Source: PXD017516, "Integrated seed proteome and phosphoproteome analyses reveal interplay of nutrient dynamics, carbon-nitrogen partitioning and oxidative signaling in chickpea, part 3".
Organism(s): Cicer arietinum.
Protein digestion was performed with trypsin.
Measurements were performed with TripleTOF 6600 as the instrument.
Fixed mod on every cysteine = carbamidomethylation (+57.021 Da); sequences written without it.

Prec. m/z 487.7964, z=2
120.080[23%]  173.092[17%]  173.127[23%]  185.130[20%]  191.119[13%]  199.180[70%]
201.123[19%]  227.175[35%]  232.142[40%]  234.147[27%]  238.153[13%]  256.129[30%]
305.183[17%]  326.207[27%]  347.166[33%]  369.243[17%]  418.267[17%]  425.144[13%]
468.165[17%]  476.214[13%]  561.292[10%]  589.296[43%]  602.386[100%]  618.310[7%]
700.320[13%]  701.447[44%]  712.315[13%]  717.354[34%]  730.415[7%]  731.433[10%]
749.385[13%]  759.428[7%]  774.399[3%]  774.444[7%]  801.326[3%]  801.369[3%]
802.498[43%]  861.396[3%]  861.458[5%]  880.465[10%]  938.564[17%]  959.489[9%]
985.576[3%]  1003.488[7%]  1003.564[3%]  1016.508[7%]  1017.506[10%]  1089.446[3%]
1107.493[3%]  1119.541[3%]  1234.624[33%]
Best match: ATTVLALASK
Confidence in the match: almost certain
Mods: none; Formula: C43H79N11O14; Mass error: -2.6 ppm; Matched intensity: 31%; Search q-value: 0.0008; Organism: Cicer arietinum; Order taken from the database: A1-T2, L5-A6, S9-K10
Explained peaks:
602.386,y6+
701.447,y7+
802.498,y8+
256.129,b3-H2O+
234.147,y2+
305.183,y3+
173.092,b2+
418.267,y4+